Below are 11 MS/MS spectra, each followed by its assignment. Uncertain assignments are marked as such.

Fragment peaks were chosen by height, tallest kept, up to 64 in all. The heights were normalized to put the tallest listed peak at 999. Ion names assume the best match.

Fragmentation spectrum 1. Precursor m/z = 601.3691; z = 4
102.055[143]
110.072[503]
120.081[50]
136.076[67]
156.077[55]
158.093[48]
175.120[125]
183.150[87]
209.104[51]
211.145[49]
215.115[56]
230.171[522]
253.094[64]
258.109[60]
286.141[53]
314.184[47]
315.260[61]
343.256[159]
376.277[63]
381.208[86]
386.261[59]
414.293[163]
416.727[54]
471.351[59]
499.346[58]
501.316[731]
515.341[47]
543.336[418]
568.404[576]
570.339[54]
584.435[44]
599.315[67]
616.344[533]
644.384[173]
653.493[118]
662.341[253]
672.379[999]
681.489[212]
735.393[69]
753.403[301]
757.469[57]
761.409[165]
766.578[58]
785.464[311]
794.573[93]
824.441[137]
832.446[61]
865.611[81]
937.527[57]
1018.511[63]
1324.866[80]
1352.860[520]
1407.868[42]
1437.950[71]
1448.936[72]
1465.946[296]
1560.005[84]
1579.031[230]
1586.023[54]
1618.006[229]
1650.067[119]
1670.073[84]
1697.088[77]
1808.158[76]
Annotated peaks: y1+ +R at 175.120 | y5+ at 501.316 | y6+ +N(deam) at 616.344 | y7+ +H at 753.403 | y8+ +A at 824.441 | y9+ +L at 937.527 | y11+ +K(tmt)I at 1407.868 | y13+ +PL at 1618.006 | b1+ +(tmt)-L at 343.256 | b2+ +A at 414.293 | b3+ +E at 543.336 | b4+ +E at 672.379 | b5+ +I at 785.464 | b8+ +PLK(tmt) at 1352.860 | b9+ +I at 1465.946 | b10+ +L at 1579.031 | b11+ +A at 1650.067 | y1-NH3+ at 158.093 | y2-NH3+ at 215.115 | y3-NH3+ at 314.184 | y6-NH3+ at 599.315 | a1+ at 315.260 | a3+ at 515.341 | a4+ at 644.384 | a5+ at 757.469 | a8+ at 1324.866 | a9+ at 1437.950 | int(IP-CO) at 183.150 | int(AH) at 209.104 | int(IP) at 211.145 | int(HN(deam)) at 253.094 | int(N(deam)GL) at 286.141 | int(LK(tmt)) at 471.351 | int(PLK(tmt)) at 568.404 | int(LK(tmt)I) at 584.435 | int(IPLK(tmt)) at 681.489 | int(PLK(tmt)IL) at 794.573 | int(PLK(tmt)ILA) at 865.611 | imm E at 102.055 | imm H at 110.072 | intact tag at 230.171
Suggested sequence: (tmt)-LAEEIPLK(tmt)ILAHN(deam)GLVGR (almost certain, 99%)
Modified residues: a TMT 6/10/11-plex tag on the N-terminus, a TMT 6/10/11-plex tag on K8 and deamidation on N13; Explained intensity: 82%; Stretches of unproven order: P6-L7, G14-G17

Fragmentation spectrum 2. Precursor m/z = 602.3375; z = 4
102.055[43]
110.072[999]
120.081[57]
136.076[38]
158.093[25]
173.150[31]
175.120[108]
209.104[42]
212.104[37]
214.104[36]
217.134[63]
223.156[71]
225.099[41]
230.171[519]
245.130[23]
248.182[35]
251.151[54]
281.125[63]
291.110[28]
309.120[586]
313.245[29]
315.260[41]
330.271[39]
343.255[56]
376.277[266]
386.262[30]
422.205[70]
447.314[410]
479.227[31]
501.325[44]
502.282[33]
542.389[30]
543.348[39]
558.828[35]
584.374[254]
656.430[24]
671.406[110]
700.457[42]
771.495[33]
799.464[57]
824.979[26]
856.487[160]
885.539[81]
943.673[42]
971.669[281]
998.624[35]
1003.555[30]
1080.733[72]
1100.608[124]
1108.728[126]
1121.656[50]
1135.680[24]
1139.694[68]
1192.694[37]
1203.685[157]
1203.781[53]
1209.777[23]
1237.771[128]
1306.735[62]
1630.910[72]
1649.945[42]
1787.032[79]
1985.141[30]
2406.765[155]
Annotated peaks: y1+ +K(tmt) at 376.277 | y2+ +A at 447.314 | y3+ +H at 584.374 | y4+ +S at 671.406 | y6+ +GA at 799.464 | y7+ +G at 856.487 | y8+ +F at 1003.555 | y8++ at 502.282 | y9+ +P at 1100.608 | b8+ at 1121.656 | b9+ +A at 1192.694 | b10+ +N at 1306.735 | int(HA) at 209.104 | int(NP) at 212.104 | int(PF-CO) at 217.134 | int(HL-CO) at 223.156 | int(SH) at 225.099 | int(PF) at 245.130 | int(HL) at 251.151 | imm H at 110.072 | imm F at 120.081 | intact tag at 230.171
Suggested sequence: (tmt)-AHLGTALK(succ)ANPFGGASHAK(tmt) (highly likely, 85%)
Modified residues: a TMT 6/10/11-plex tag on the N-terminus, succinylation on K8 and a TMT 6/10/11-plex tag on K19; Explained intensity: 54%; Stretches of unproven order: A1-K8, G14-A15

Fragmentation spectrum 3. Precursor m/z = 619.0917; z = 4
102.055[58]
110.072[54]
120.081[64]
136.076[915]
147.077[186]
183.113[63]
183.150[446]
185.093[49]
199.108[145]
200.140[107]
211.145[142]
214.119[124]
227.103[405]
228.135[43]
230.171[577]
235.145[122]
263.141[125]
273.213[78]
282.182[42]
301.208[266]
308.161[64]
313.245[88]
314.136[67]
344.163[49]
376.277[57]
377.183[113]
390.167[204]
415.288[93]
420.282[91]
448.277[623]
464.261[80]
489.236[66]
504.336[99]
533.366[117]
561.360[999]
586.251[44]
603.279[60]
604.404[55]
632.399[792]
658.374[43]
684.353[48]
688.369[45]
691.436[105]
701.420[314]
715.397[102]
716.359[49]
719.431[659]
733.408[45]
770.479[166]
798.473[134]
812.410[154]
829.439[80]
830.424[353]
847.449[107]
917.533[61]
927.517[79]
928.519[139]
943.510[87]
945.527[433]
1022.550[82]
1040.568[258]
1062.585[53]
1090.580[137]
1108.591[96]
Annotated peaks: y1+ +Q at 147.077 | y2+ +K(tmt) at 504.336 | y4+ +N(-nh3)G at 658.374 | y5+ +G at 715.397 | y6+ +N at 829.439 | b1+ +(tmt)-A at 301.208 | b2+ +F at 448.277 | b3+ +L at 561.360 | b4+ +A at 632.399 | b5+ +S at 719.431 | b7+ +PE at 945.527 | b8+ +Y at 1108.591 | y6-NH3+ at 812.410 | y8-NH3+ at 1022.550 | b5-H2O+ at 701.420 | b6-H2O+ at 798.473 | b7-H2O+ at 927.517 | b8-H2O+ at 1090.580 | a1+ at 273.213 | a2+ at 420.282 | a3+ at 533.366 | a4+ at 604.404 | a5+ at 691.436 | a7+ at 917.533 | int(LP-CO) at 183.150 | int(SP) at 185.093 | int(PE-CO) at 199.108 | int(NL-CO) at 200.140 | int(LP) at 211.145 | int(VN) at 214.119 | int(PE) at 227.103 | int(NL) at 228.135 | int(YV-CO) at 235.145 | int(YV) at 263.141 | int(SPE) at 314.136 | int(YVN) at 377.183 | int(PEY) at 390.167 | int(GK(tmt)) at 415.288 | int(PEYV) at 489.236 | int(PEYVN) at 603.279 | int(PEYVNL) at 716.359 | imm E at 102.055 | imm F at 120.081 | imm Y at 136.076 | intact tag at 230.171
Suggested sequence: (tmt)-AFLASPEYVNLPINGN(-nh3)GK(tmt)Q (less likely, 35%); (tmt)-AFLASPEYVNLPIN(-nh3)GNGK(tmt)Q (less likely, 30%)
Localization is not certain.

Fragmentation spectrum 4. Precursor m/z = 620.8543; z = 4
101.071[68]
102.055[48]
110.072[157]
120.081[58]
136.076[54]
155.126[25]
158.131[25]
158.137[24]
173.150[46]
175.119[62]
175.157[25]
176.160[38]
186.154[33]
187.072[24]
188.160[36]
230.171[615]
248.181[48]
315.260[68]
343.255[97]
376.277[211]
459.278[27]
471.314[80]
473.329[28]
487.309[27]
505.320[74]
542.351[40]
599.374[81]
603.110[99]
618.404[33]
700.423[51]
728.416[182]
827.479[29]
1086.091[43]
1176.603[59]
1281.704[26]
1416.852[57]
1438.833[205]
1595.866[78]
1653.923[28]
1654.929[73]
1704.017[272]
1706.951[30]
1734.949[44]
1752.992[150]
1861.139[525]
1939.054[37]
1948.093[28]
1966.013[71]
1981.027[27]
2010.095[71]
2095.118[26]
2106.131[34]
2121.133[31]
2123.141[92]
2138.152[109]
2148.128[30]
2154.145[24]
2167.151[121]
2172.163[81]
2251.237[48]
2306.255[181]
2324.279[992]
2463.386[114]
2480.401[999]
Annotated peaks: y1+ +K(tmt) at 376.277 | y2+ +E at 505.320 | y3+ +L at 618.404 | y8+ at 1438.833 | y10+ +SQ at 1653.923 | y11+ +V at 1752.992 | y13+ +GE at 1939.054 | y14+ +A at 2010.095 | y15+ +Q at 2138.152 | b1+ +(tmt)-I at 343.255 | b2+ +Q at 471.314 | b3+ +A at 542.351 | b4+ +G at 599.374 | b5+ +E at 728.416 | b6+ +V at 827.479 | b12+ at 1734.949 | y2-H2O+ at 487.309 | y15-NH3+ at 2121.133 | a1+ at 315.260 | a5+ at 700.423 | a12+ at 1706.951 | parent+ at 2480.401 | imm Q at 101.071 | imm E at 102.055 | intact tag at 230.171
Suggested sequence: (tmt)-IQAGEVSQPSK(tmt)EQLEK(tmt) and a sodium ion in place of a proton (+21.982 Da), position not fixed by the fragments (highly likely, 90%)

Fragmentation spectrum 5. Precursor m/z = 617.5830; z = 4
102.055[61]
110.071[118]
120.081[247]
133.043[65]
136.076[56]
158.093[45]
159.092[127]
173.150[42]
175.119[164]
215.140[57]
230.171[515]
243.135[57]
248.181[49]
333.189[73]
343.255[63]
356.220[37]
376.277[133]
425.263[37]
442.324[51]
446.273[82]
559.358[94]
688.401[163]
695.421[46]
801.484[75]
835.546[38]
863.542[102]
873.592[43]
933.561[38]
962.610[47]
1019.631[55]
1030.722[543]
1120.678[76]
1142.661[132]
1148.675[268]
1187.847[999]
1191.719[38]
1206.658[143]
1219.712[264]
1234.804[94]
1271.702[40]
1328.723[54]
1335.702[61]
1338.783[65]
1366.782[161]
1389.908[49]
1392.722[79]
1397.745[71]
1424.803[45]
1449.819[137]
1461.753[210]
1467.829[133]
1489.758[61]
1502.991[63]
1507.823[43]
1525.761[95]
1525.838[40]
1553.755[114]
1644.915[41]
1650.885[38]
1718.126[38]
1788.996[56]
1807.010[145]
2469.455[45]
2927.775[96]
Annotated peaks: y1+ +R at 175.119 | y3+ +AS at 333.189 | y4+ +L at 446.273 | y5+ +I at 559.358 | y6+ +E at 688.401 | y7+ +I at 801.484 | b5+ at 933.561 | b8+ +GTD at 1206.658 | b9+ +E at 1335.702 | b10+ +G at 1392.722 | y1-NH3+ at 158.093 | b8-CH4SO+ at 1142.661 | b9-CH4SO+ at 1271.702 | b10-CH4SO+ at 1328.723 | imm E at 102.055 | imm C(cam) at 133.043 | intact tag at 230.171
Suggested sequence: (tmt)-AM(ox)K(tmt)GAGTDEGC(cam)LIEILASR at M+1 (highly likely, 90%)
Modified residues: a TMT 6/10/11-plex tag on the N-terminus, oxidation on M2, a TMT 6/10/11-plex tag on K3 and carbamidomethylation on C11; Explained intensity: 26%; Stretches of unproven order: A1-A5, G6-D8, C11-L12, A17-S18

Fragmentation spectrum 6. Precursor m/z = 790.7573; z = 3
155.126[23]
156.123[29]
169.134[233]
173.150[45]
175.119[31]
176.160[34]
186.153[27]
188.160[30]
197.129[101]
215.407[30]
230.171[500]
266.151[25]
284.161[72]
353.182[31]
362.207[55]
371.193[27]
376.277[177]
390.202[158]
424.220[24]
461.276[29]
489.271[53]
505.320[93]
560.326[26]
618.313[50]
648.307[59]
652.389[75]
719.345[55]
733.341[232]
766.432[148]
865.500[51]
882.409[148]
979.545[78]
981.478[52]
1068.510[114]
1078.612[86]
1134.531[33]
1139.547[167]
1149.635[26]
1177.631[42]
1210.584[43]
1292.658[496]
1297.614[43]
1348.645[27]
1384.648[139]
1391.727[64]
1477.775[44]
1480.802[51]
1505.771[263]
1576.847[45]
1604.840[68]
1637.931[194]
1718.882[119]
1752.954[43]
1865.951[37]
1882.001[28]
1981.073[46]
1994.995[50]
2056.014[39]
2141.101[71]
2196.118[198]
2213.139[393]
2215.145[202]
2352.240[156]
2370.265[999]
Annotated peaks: y1+ +K(tmt) at 376.277 | y2+ +E at 505.320 | y3+ +F at 652.389 | y4+ +N at 766.432 | y5+ +V at 865.500 | y6+ +N at 979.545 | y7+ +V at 1078.612 | y10+ +SK(tmt)D at 1637.931 | y11+ +D at 1752.954 | y12+ +E at 1882.001 | y13+ +V at 1981.073 | b1+ +(tmt)-C(cam) at 390.202 | b2+ +V at 489.271 | b3+ +E at 618.313 | b4+ +D at 733.341 | b6+ +SK(tmt) at 1177.631 | b7+ +D at 1292.658 | b8+ +V at 1391.727 | b9+ +N at 1505.771 | b10+ +V at 1604.840 | b11+ +N at 1718.882 | b12+ +F at 1865.951 | b13+ +E at 1994.995 | a1+ at 362.207 | a2+ at 461.276 | a6+ at 1149.635 | a9+ at 1477.775 | a10+ at 1576.847 | parent+ at 2370.265 | int(DSK(tmt)) at 560.326 | intact tag at 230.171
Suggested sequence: (tmt)-C(cam)VEDSK(tmt)DVNVNFEK(tmt) (almost certain, 99%)
Modified residues: a TMT 6/10/11-plex tag on the N-terminus, carbamidomethylation on C1, a TMT 6/10/11-plex tag on K6 and a TMT 6/10/11-plex tag on K14; Explained intensity: 61%; Specificity: one end was not made by the enzyme; Stretches of unproven order: S5-K6

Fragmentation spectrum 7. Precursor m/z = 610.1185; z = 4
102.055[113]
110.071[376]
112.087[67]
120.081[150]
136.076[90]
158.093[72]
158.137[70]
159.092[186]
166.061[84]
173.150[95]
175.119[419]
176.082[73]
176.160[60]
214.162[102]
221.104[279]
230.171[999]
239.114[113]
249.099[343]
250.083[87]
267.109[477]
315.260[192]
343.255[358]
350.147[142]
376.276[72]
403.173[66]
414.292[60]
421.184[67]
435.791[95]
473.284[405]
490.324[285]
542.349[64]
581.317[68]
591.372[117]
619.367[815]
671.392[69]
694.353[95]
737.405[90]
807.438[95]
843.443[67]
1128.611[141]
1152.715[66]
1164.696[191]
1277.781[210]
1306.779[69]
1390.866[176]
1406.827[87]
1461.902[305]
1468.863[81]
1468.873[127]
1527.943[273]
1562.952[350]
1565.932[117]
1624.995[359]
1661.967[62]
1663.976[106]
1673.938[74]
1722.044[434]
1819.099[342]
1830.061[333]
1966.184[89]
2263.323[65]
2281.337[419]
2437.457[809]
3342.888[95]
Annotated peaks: y1+ +R at 175.119 | y5+ at 473.284 | y10+ at 1527.943 | y11+ +P at 1624.995 | y12+ +P at 1722.044 | y13+ +P at 1819.099 | b1+ +(tmt)-I at 343.255 | b2+ +F at 490.324 | b3+ +E at 619.367 | y1-NH3+ at 158.093 | a1+ at 315.260 | a3+ at 591.372 | parent+ at 2437.457 | int(PPK(tmt)K(tmt)QN(deam)) at 1152.715 | imm E at 102.055 | imm R-NH3 at 112.087 | imm F at 120.081 | intact tag at 230.171
Suggested sequence: (tmt)-IFEPPPPK(tmt)K(tmt)QN(deam)GAIGR (almost certain, 98%)
Modified residues: a TMT 6/10/11-plex tag on the N-terminus, a TMT 6/10/11-plex tag on K8, a TMT 6/10/11-plex tag on K9 and deamidation on N11; Explained intensity: 49%; Stretches of unproven order: P7-N11, G12-G15

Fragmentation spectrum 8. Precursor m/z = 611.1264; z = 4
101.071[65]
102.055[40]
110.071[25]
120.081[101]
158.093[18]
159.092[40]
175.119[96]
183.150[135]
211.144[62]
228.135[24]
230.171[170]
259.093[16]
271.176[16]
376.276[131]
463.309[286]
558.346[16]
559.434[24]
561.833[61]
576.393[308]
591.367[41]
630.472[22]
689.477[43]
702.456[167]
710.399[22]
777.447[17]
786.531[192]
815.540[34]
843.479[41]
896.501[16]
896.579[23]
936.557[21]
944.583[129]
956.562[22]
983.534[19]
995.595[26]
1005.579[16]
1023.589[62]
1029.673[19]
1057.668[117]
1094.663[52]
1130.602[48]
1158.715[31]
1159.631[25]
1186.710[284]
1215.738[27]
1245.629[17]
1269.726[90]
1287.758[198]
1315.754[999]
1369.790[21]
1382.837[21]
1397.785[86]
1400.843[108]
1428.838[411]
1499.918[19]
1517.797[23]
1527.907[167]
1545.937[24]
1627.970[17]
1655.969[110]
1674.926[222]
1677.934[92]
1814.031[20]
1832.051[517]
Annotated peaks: y1+ +K(tmt) at 376.276 | y2+ +S at 463.309 | y3+ +I at 576.393 | y4+ +I at 689.477 | y5+ +P at 786.531 | b2+ +(tmt)-K(succ)K(tmt) at 815.540 | b3+ +E at 944.583 | b4+ +L at 1057.668 | b5+ +E at 1186.710 | b6+ +E at 1315.754 | b7+ +I at 1428.838 | b8+ +V at 1527.907 | b9+ +Q at 1655.969 | y6-H2O+ at 896.579 | a4+ at 1029.673 | a5+ at 1158.715 | a6+ at 1287.758 | a7+ at 1400.843 | a8+ at 1499.918 | a9+ at 1627.970 | int(PI-CO) at 183.150 | int(PI) at 211.144 | int(VQ) at 228.135 | int(EE) at 259.093 | imm Q at 101.071 | imm E at 102.055 | intact tag at 230.171
Suggested sequence: (tmt)-K(succ)K(tmt)ELEEIVQPIISK(tmt) (highly likely, 90%)
Modified residues: a TMT 6/10/11-plex tag on the N-terminus, succinylation on K1, a TMT 6/10/11-plex tag on K2 and a TMT 6/10/11-plex tag on K14; Explained intensity: 66%; Stretches of unproven order: K1-K2

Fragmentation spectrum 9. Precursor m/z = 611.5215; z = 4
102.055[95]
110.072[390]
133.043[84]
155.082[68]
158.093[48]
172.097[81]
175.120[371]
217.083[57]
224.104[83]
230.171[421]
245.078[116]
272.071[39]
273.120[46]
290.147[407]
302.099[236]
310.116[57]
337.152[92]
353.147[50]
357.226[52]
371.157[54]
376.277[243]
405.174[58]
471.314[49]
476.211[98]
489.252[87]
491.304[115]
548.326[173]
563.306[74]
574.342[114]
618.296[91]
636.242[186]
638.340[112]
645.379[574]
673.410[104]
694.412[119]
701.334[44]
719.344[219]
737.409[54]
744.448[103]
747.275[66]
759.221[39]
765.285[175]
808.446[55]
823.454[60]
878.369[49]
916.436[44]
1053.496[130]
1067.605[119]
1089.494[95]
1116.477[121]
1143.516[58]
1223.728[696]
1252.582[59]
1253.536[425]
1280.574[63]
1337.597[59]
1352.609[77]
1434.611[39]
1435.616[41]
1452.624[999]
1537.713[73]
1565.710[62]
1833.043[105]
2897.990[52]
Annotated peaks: y1+ +R at 175.120 | y2+ +D at 290.147 | y3+ +D at 405.174 | y4+ +A at 476.211 | y5+ +C(cam) at 636.242 | y6+ +E at 765.285 | y7+ +L at 878.369 | b3+ +(tmt)-VHK(succ) at 694.412 | b4+ +E at 823.454 | b6+ +C(cam)C(cam) at 1143.516 | b7+ +H at 1280.574 | b8+ +G at 1337.597 | b9+ +D at 1452.624 | b10+ +L at 1565.710 | y1-NH3+ at 158.093 | y2-NH3+ at 273.120 | y5-NH3++ at 310.116 | y6-H2O+ at 747.275 | b9-H2O+ at 1434.611 | a7+ at 1252.582 | a10+ at 1537.713 | int(ADD) at 302.099 | imm E at 102.055 | imm H at 110.072 | imm C(cam) at 133.043 | intact tag at 230.171 | b9-H2O+ isotope at 1435.616
Suggested sequence: (tmt)-VHK(succ)EC(cam)C(cam)HGDLLEC(cam)ADDR (highly likely, 90%)
Modified residues: a TMT 6/10/11-plex tag on the N-terminus, succinylation on K3, carbamidomethylation on C5, carbamidomethylation on C6 and carbamidomethylation on C13; Explained intensity: 48%; Stretches of unproven order: V1-K3

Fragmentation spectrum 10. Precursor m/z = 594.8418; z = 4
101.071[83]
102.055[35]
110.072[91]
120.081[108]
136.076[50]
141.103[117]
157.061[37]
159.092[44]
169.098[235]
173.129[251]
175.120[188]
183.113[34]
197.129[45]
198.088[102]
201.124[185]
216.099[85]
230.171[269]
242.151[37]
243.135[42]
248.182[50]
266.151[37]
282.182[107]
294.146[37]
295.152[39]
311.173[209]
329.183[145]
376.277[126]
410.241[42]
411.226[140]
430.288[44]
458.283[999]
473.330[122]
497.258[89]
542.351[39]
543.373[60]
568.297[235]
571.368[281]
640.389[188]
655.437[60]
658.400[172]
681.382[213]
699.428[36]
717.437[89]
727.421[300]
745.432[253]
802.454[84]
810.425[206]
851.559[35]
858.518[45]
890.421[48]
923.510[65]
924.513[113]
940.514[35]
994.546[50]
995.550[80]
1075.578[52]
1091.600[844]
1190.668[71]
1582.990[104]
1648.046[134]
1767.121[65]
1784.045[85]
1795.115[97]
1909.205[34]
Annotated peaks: y1+ +R at 175.120 | y4+ +NAH at 497.258 | y5+ +A at 568.297 | y6+ +I at 681.382 | y7+ +E at 810.425 | y8+ +L at 923.510 | y9+ +A at 994.546 | y10+ +P at 1091.600 | y11+ +V at 1190.668 | b1+ +(tmt)-K(succ) at 458.283 | b2+ +I at 571.368 | b3+ +S at 658.400 | b4+ +S at 745.432 | b5+ +I at 858.518 | y2-NH3+ at 295.152 | b3-H2O+ at 640.389 | a1+ at 430.288 | a2+ at 543.373 | a4+ at 717.437 | int(PA-CO) at 141.103 | int(PA) at 169.098 | int(IS-CO) at 173.129 | int(IS-H2O) at 183.113 | int(VP) at 197.129 | int(QS-H2O) at 198.088 | int(IS) at 201.124 | int(QS) at 216.099 | int(IQ) at 242.151 | int(LE) at 243.135 | int(PAL) at 282.182 | int(SIQ-H2O) at 311.173 | int(SIQ) at 329.183 | int(PALE) at 411.226 | imm Q at 101.071 | imm E at 102.055 | imm H at 110.072 | intact tag at 230.171
Suggested sequence: (tmt)-K(succ)ISSIQSIVPALEIANAHR (highly likely, 90%)
Modified residues: a TMT 6/10/11-plex tag on the N-terminus and succinylation on K1; Explained intensity: 76%; Stretches of unproven order: Q6-I8, N16-H18

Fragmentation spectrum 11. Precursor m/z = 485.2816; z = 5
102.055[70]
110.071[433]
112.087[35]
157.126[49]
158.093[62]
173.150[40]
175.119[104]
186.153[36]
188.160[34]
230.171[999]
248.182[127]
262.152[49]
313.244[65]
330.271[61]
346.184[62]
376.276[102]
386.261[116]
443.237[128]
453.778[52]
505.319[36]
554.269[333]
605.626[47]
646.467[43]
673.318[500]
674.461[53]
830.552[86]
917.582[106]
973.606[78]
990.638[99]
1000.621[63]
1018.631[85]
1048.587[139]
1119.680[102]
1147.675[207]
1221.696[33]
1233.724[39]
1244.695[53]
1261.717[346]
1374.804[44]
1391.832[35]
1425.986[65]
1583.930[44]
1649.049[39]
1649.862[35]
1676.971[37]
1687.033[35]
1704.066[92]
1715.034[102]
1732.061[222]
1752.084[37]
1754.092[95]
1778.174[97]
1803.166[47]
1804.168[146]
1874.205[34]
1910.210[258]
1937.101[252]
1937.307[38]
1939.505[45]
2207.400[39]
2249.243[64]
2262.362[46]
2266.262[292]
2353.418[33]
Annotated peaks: y1+ +R at 175.119 | y4+ +GGG at 346.184 | y5+ +P at 443.237 | y6+ +Q(-nh3) at 554.269 | y8+ +K(tmt)H at 1048.587 | y14+ at 1649.862 | b2+ +(tmt)-SK(tmt) at 674.461 | b4+ +VG at 830.552 | b5+ +S at 917.582 | b6+ +T at 1018.631 | b7+ +E at 1147.675 | b8+ +N at 1261.717 | b9+ +I at 1374.804 | b10+ +K(tmt) at 1732.061 | y1-NH3+ at 158.093 | b6-H2O+ at 1000.621 | b8-NH3+ at 1244.695 | b10-NH3+ at 1715.034 | a2+ at 646.467 | a6+ at 990.638 | a7+ at 1119.680 | a8+ at 1233.724 | a10+ at 1704.066 | imm E at 102.055 | imm H at 110.071 | imm R-NH3 at 112.087 | intact tag at 230.171
Suggested sequence: (tmt)-SK(tmt)VGSTENIK(tmt)HQ(-nh3)PGGGR (more likely than not, 75%)

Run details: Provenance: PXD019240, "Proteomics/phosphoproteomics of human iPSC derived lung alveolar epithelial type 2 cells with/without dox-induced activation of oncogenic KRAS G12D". Taxon: Homo sapiens. Protease for the digest: trypsin. Data acquired on Q Exactive HF-X. The peak lists were processed by MaxQuant, which moves fragments of known charge to their 1+ m/z.